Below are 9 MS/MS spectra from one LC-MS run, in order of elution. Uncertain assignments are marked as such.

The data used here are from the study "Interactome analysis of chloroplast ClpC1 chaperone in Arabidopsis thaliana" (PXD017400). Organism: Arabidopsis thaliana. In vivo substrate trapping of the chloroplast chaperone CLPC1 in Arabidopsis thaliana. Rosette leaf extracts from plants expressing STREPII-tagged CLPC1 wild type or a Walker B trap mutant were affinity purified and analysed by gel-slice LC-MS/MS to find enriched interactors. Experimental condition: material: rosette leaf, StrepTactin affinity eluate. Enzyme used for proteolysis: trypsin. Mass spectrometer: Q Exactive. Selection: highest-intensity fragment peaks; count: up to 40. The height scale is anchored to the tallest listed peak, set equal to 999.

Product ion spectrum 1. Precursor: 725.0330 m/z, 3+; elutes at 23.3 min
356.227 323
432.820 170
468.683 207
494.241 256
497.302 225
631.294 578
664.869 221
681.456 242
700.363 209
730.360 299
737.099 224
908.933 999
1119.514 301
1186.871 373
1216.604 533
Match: KNIPAEDSTGATSGLVHGDFR via the M+1 peak
Chance of being right: 90%
Explained intensity: 58% | Observed mass: 2172.077 Da (M+1 peak)
Peak assignments: 356.227: b3; 494.241: y4; 631.294: y5; 730.360: y6; 908.933: y18++; 1216.604: y12

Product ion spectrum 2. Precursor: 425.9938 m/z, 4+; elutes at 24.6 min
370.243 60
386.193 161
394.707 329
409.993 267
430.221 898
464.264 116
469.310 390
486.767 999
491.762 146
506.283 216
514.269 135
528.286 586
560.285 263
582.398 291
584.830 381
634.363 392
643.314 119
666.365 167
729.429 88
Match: [+57.0215]-AIKVIM[+15.9949]LAQEEARR
Chance of being right: 20%
Lower-ranked matches: AIK[+57.0215]VIM[+15.9949]LAQEEARR - 15%
The site of the modification is ambiguous.
Observed mass: 1699.946 Da
Peak assignments under the best match: 370.243: b3; 386.193: y6-NH3++; 394.707: y6++; 409.993: parent-CH4SO++++; 430.221: y7++; 469.310: b4; 486.767: y8++; 514.269: y4-NH3; 528.286: y9-CH4SO++; 560.285: y9++; 582.398: b5; 634.363: y11-CH4SO++; 643.314: y5-NH3; 666.365: y11++; 729.429: b6

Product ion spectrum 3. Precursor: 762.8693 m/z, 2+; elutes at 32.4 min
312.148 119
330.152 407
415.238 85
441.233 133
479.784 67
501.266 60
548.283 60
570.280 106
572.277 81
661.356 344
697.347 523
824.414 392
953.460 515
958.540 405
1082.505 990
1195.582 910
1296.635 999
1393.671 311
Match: MPTLEEYGT[+27.9949]NLTK
Chance of being right: 45%
Lower-ranked matches: MPTLEEYGTNLT[+27.9949]K - 45%
The site of the modification is ambiguous.
Observed mass: 1523.724 Da
Peak assignments under the best match: 330.152: b3; 441.233: int PTLE; 570.280: int PTLEE; 572.277: b5; 661.356: y6; 697.347: y12++; 824.414: y7; 953.460: y8; 1082.505: y9; 1195.582: y10; 1296.635: y11; 1393.671: y12

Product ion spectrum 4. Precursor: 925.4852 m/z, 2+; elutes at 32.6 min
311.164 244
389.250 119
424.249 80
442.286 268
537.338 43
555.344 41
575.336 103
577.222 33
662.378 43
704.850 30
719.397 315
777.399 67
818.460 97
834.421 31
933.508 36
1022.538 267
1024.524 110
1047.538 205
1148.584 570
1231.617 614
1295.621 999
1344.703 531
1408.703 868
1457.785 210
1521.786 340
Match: NTLLIM[+15.9949]TS[+27.9949]NVGSSVIEK
Chance of being right: 85%
Explained intensity: 81% | Observed mass: 1848.956 Da
Peak assignments: 424.249: b4-H2O; 537.338: b5-H2O; 555.344: b5; 575.336: y5; 662.378: y6; 704.850: y13++; 719.397: y7; 818.460: y8; 1047.538: y10; 1148.584: y11; 1231.617: y12-CH4SO; 1295.621: y12; 1344.703: y13-CH4SO; 1408.703: y13; 1457.785: y14-CH4SO; 1521.786: y14

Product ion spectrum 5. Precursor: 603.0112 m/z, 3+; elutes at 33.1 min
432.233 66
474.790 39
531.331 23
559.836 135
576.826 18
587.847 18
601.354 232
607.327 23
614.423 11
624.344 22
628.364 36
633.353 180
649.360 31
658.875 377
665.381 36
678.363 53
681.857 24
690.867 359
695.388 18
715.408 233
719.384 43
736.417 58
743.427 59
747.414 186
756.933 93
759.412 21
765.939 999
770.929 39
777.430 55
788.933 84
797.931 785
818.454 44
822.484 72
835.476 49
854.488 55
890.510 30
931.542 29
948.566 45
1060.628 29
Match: VITLDM[+57.0215]GLLVAGTKYR
Chance of being right: 35%
Observed mass: 1806.012 Da
Peak assignments: 624.344: y5; 633.353: y11++; 681.857: y12-H2O++; 690.867: y12++; 695.388: y6; 747.414: y13++; 777.430: y7-NH3; 788.933: y14-H2O++; 797.931: y14++; 890.510: y8-NH3

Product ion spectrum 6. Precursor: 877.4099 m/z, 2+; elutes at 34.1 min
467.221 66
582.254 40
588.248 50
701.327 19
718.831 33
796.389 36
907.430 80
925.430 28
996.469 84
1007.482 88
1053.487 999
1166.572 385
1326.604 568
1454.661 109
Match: GELQC[+57.0215]IGAT[+27.9949]TLDEYR
Chance of being right: 40%
Lower-ranked matches: GELQC[+57.0215]IGAT[+27.9949]TIDEYR - 40%; GELQC[+57.0215]IGATT[+27.9949]LDEYR - 10%
Observed mass: 1752.805 Da
Peak assignments under the best match: 467.221: y3; 582.254: y4; 588.248: b5; 701.327: b6; 718.831: y12-H2O++; 796.389: y6; 925.430: y7; 996.469: y8; 1053.487: y9; 1166.572: y10; 1326.604: y11; 1454.661: y12

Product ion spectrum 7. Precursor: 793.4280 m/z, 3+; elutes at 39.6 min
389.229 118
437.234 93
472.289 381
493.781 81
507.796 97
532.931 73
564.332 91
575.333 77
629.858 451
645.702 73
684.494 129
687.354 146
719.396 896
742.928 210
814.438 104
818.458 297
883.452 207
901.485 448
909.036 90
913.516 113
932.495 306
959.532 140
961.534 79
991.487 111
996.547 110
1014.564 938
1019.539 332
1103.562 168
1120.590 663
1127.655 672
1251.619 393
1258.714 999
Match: TVD[-18.0106]FKNTLLIMTSNVGSSVIEK
Chance of being right: 25%
Lower-ranked matches: T[-18.0106]VDFKNTLLIMTSNVGSSVIEK - 10%
The site of the modification is ambiguous.
Observed mass: 2377.262 Da
Peak assignments under the best match: 564.332: b10++; 575.333: y5; 629.858: b11++; 687.354: b6; 719.396: y7; 818.458: y8; 883.452: b8-H2O; 901.485: b8; 932.495: y9; 996.547: b9-H2O; 1014.564: b9; 1019.539: y10; 1103.562: y11-NH3; 1120.590: y11; 1127.655: b10; 1251.619: y12

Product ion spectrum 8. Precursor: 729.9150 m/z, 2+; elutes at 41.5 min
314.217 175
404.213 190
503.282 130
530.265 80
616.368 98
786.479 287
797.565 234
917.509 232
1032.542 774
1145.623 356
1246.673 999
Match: VITLDMGLLVAGT[+27.9949]K
Chance of being right: 85%
Explained intensity: 86% | Observed mass: 1457.815 Da
Peak assignments: 404.213: y4; 503.282: y5; 616.368: y6; 786.479: y8; 917.509: y9; 1032.542: y10; 1145.623: y11; 1246.673: y12

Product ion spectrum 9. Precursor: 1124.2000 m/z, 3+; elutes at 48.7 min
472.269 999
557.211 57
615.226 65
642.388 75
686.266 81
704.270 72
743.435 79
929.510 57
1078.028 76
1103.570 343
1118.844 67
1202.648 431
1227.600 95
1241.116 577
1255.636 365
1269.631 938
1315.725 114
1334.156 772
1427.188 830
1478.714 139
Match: AESETGEEGPMVTES[+27.9949]DIQHIVSSWTGIPVEK
Chance of being right: 20%
Lower-ranked matches: AESETGEEGPMVT[+27.9949]ESDIQHIVSSWTGIPVEK - 20%
The site of the modification is ambiguous.
Observed mass: 3369.578 Da
Peak assignments under the best match: 472.269: y4; 557.211: b6-H2O; 642.388: y6; 686.266: b7-H2O; 704.270: b7; 743.435: y7; 929.510: y8; 1103.570: y10; 1202.648: y11; 1241.116: y22++; 1269.631: y23++; 1315.725: y12; 1334.156: y24++; 1427.188: y26++